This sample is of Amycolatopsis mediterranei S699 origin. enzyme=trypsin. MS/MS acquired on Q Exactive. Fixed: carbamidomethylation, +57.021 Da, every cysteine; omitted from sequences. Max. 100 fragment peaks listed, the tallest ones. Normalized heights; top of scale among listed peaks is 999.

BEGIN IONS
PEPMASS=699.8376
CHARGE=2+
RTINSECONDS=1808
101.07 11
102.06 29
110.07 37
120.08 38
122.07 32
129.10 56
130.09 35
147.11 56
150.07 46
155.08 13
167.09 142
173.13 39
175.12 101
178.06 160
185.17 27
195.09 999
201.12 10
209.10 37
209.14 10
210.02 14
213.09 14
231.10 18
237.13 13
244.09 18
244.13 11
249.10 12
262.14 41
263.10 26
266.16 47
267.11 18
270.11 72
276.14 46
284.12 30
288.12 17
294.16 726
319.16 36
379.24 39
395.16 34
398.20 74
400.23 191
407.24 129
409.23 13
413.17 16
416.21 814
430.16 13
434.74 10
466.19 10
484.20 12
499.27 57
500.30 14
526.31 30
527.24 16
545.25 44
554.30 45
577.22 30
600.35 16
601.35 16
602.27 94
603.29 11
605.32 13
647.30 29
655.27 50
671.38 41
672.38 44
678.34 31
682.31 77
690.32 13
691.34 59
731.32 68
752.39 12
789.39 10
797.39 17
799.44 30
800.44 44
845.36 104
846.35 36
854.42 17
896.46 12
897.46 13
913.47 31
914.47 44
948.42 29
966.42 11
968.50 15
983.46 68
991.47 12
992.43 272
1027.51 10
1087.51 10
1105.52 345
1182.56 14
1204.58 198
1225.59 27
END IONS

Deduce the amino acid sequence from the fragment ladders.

Precursor (2+) at m/z 699.8376: neutral mass 1397.661 Da.

y-ion ladder, read starting at the C-terminus, from H2O plus a proton (19.018):
y1 147.11: +128.09 = K
y2 262.14: +115.03 = D
y3 319.16: +57.02 = G
y4 416.21: +97.05 = P
y5 545.25: +129.04 = E
y6 602.27: +57.02 = G
y7 731.32: +129.05 = E
y8 845.36: +114.04 = N
y9 992.43: +147.07 = F
y10 1105.52: +113.09 = L/I
y11 1204.58: +99.06 = V
Final y -> MH+: 194.09 = a gap that may be G + H, or P + P (this step gives no order)

The b series goes from the N-terminus, and its starting value is a proton (1.007):
b2 195.09: +194.08 = a gap that may be G + H (this step gives no order)
b3 294.16: +99.07 = V
b4 407.24: +113.08 = L/I
b5 554.30: +147.06 = F
b7 797.39: +243.09 = a gap that may be D + Q, or E + N, or G + W (this step gives no order)
b8 854.42: +57.03 = G
b9 983.46: +129.04 = E

Sequence with mass gaps: [gap 194.08]VLFNEGEPGDK. Mass does not tell L from I, so L stands for either.

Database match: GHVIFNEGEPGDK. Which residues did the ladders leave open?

194.08: GH, 194.080 by calculation
Whole peptide: calculated 1397.658 Da, measured 1397.661.

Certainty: high, 99%
Identified fragments:
102.06,imm E
110.07,imm H
120.08,imm F
129.10,y1-H2O+
130.09,y1-NH3+
147.11,y1+
155.08,int. PG
167.09,a2+
195.09,b2+
209.14,int. HV-CO
237.13,int. HV
244.09,int. NE
244.13,y2-H2O+
262.14,y2+
266.16,a3+
270.11,int. PGD
276.14,b3-H2O+
284.12,int. GEP
294.16,b3+
319.16,y3+
379.24,a4+
398.20,y4-H2O+
407.24,b4+
413.17,int. EGEP
416.21,y4+
430.16,int. NEGE
527.24,y5-H2O+
545.25,y5+
554.30,b5+
602.27,y6+
731.32,y7+
797.39,b7+
845.36,y8+
854.42,b8+
966.42,b9-NH3+
983.46,b9+
992.43,y9+
1087.51,y10-H2O+
1105.52,y10+
1204.58,y11+